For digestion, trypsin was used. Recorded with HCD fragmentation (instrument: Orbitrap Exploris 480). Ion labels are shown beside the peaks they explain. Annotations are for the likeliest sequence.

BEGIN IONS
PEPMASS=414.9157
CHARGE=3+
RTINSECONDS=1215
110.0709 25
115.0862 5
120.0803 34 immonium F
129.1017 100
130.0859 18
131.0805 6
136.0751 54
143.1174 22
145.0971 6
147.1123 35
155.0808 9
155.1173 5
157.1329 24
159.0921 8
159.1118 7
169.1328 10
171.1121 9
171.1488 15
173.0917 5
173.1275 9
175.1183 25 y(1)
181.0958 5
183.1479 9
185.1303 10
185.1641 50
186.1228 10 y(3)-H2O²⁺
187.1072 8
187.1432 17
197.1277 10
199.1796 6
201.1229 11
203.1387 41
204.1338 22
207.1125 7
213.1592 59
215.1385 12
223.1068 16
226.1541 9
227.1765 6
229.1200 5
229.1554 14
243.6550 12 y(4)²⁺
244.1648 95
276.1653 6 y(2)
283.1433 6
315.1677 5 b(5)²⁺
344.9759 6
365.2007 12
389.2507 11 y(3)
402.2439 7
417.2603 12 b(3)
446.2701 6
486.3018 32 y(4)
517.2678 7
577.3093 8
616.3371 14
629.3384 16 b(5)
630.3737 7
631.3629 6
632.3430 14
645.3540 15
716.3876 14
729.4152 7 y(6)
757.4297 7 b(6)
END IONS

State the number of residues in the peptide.
10 residues long.

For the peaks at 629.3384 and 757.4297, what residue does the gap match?
The gap amounts to 128.0913; the matching residue is lysine (K) at residue mass 128.0950.

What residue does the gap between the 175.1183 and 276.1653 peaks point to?
A residue mass of 101.0477, that of threonine (T), matches the observed gap of 101.0470.

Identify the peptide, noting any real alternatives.
1) RIFPDKPITR: 0.99

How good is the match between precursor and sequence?
Calc. m/z 414.9154, error +0.7 ppm.